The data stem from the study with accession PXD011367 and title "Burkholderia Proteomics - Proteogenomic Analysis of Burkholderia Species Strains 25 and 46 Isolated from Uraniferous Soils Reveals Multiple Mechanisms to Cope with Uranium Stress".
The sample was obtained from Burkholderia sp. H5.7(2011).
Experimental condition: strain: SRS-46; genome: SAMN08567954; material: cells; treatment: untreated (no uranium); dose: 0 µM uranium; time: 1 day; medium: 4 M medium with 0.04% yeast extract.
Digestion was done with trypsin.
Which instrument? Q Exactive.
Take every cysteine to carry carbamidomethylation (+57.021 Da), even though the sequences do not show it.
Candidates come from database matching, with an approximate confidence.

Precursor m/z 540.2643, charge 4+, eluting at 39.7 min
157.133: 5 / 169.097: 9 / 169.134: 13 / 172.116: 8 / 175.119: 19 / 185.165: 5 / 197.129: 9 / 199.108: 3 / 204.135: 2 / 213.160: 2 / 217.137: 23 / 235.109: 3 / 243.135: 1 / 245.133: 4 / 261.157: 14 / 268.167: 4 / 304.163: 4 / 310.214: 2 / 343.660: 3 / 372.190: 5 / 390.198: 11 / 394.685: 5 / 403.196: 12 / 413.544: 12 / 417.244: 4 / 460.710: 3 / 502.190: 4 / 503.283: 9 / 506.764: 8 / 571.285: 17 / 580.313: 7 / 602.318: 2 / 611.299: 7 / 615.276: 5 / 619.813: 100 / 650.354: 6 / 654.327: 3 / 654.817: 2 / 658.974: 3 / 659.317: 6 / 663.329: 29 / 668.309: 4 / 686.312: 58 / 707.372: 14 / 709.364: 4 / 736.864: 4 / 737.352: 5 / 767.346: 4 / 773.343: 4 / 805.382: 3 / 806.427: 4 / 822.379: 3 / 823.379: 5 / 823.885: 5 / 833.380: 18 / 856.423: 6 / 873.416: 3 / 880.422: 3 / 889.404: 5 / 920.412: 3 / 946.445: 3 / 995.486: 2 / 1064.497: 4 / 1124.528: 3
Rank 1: ALRDDDFSPERFEYIER (99%)
Modified residues: none
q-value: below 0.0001
Order not shown by the fragments: A1-D5, P9-E10, F12-E13
Labelled peaks: y1 175.119; y2 304.163; y3 417.244; y4 580.313; y6 856.423; y7(2+) 506.764; y9(2+) 619.813; y9(3+) 413.544; y10(2+) 663.329; y11(2+) 736.864; b5 571.285; b6 686.312; b6(2+) 343.660; b7 833.380; b8 920.412; b8(2+) 460.710; y9-NH3(2+) 611.299; y10-H2O(2+) 654.327; y10-NH3(2+) 654.817; a2 157.133; a7 805.382; int(FS) 235.109; int(IE) 243.135; int(RDDD) 502.190; int(PERFE) 659.317; int(PERFEY) 822.379